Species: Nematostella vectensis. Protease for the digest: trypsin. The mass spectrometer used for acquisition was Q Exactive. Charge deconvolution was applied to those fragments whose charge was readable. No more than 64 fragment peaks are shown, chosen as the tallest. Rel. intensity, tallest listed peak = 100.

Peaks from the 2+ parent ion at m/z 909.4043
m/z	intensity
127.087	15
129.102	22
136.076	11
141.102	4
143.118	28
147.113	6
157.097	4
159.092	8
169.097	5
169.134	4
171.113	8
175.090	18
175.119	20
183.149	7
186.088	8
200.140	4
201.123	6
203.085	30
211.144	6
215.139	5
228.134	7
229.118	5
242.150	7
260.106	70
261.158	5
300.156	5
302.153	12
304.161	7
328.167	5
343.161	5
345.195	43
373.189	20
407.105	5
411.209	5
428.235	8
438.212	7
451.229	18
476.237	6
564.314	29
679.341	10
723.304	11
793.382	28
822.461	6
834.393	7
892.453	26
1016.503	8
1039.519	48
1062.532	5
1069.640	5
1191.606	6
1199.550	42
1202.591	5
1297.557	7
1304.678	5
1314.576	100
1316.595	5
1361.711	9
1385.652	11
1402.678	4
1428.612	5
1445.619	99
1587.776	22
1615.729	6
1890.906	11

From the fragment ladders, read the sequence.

A neutral mass of 1816.794 Da follows from the precursor at m/z 909.4043 with charge 2+.

y ladder (C-terminus first), start = water + proton (19.018):
y1 175.119: +156.101 = R
y2 304.161: +129.042 = E
y3 451.229: +147.068 = F
y4 564.314: +113.085 = L/I
y5 679.341: +115.027 = D
y6 793.382: +114.041 = N
y7 892.453: +99.071 = V
y8 1039.519: +147.066 = F
y9 1199.550: +160.031 = C(+57.02)
y10 1314.576: +115.026 = tentatively D
y11 1445.619: +131.043 = M
y13 1615.729: +170.110 = a gap that could be A + V, or G + L/I
Difference between MH+ and the last y ion: 202.07 = a gap that could be A + M, or D + S

Series: b; read from: N-terminus; start: a proton (1.007):
b2 203.085: +202.078 = a gap that could be A + M, or D + S, or T + T
b3 260.106: +57.021 = G
b4 373.189: +113.083 = L/I

These singly charged ions give only part of the sequence: {202.078}GLM{115.026}C(+57.02)FVNDLFER. I and L are not distinguished.

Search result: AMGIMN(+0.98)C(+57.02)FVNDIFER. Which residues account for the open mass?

202.078: AM, 202.078 by calculation
115.026: N(+0.98), 115.027 by calculation
Peptide mass: 1816.795 Da (calculated).

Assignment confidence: 99%
Matched peaks: 143.118 = int(GI-CO), 171.113 = int(GI), 175.090 = a2, 175.119 = y1, 201.123 = int(DI-CO), 203.085 = b2, 229.118 = int(DI), 260.106 = b3, 261.158 = int(IF), 302.153 = int(MGI), 304.161 = y2, 343.161 = int(NDI), 345.195 = a4, 373.189 = b4, 407.105 = int(MN(+0.98)C(+57.02)), 438.212 = y7-NH3^2, 451.229 = y3, 564.314 = y4, 679.341 = y5, 793.382 = y6, 892.453 = y7, 1039.519 = y8, 1199.550 = y9, 1297.557 = y10-NH3, 1314.576 = y10, 1445.619 = y11, 1615.729 = y13